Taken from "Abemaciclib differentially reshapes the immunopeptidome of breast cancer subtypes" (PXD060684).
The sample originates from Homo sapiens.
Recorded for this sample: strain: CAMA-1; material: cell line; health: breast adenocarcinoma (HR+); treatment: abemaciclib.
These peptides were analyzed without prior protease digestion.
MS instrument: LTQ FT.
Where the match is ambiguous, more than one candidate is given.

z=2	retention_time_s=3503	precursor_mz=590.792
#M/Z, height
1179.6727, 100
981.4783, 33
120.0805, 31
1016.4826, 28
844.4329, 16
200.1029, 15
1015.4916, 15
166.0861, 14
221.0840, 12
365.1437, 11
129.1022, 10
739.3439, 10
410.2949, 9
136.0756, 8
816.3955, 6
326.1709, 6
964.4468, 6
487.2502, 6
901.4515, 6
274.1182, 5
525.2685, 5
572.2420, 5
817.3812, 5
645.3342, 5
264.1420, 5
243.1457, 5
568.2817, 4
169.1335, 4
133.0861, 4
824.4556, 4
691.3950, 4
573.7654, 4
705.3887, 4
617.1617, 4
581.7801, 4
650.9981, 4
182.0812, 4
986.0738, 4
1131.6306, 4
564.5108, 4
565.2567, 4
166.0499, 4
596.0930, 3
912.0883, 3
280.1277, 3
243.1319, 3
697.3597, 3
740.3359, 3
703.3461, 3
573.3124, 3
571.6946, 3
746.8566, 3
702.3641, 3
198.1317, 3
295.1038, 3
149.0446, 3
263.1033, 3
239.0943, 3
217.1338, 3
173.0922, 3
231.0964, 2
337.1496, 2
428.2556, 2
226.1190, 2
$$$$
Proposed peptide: AQNKPTGFGNF
Conf.: 99%
Elemental formula: C53H77N15O16
Explained intensity: 32%
Backbone bonds with an ion: 6 of 10
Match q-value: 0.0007
Protein: Nuclear pore complex protein Nup98-Nup96 (NUP98, P52948)
Location: 110-120
Organism: Homo sapiens
Neutral mass: 1179.569 Da
Peak labels:
166.0861  y1
280.1277  y2
337.1496  y3
739.3439  y7
981.4783  y9
200.1029  b2
697.3597  b7
844.4329  b8
901.4515  b9
1015.4916  b10
263.1033  y2-NH3
964.4468  y9-NH3
581.7801  parent-H2O^2
120.0805  Imm-F